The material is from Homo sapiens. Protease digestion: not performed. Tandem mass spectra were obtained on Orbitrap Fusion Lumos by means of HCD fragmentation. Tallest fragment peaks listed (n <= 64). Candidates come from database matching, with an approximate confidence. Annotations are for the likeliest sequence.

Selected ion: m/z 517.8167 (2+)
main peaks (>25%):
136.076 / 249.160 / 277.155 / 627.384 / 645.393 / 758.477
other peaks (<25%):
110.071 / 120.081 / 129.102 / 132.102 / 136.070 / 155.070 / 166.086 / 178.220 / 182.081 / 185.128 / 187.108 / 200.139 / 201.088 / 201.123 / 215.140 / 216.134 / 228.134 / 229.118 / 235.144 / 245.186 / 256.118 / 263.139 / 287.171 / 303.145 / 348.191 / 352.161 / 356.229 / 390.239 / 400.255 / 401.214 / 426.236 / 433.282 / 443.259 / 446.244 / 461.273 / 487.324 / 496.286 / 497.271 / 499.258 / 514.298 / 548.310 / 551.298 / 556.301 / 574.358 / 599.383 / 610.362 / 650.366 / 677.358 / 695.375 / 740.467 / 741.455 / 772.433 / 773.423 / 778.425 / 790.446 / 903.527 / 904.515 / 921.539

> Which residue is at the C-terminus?
Residue: leucine or isoleucine (L/I).

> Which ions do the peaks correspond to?
132.102 is y1 +I, 245.186 is y2 +L, 487.324 is y4 +KN, 574.358 is y5 +S, 645.393 is y6 +A, 758.477 is y7 +L, 921.539 is y8 +Y, 277.155 is b2 +IY, 390.239 is b3 +L, 461.273 is b4 +A, 548.310 is b5 +S, 790.446 is b7 +KN, 903.527 is b8 +L, 627.384 is y6-H2O, 740.467 is y7-H2O, 741.455 is y7-NH3, 904.515 is y8-NH3, 772.433 is b7-H2O, 773.423 is b7-NH3, 249.160 is a2, 433.282 is a4, 185.128 is int. LA, 200.139 is int. NL-CO, 216.134 is int. SK, 228.134 is int. NL, 287.171 is int. ASK, 348.191 is int. YLA, 356.229 is int. KNL, 400.255 is int. LASK, 401.214 is int. ASKN, 443.259 is int. SKNL, 136.076 is imm Y

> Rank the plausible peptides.
- IYLASKNLI - 0.99

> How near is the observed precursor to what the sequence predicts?
The calculated value is m/z 517.8159, and the resulting error is +1.6 ppm.

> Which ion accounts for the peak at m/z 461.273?
The ion at m/z 461.273 is b4, corresponding to the first 4 residues (IYLA), charge 1+.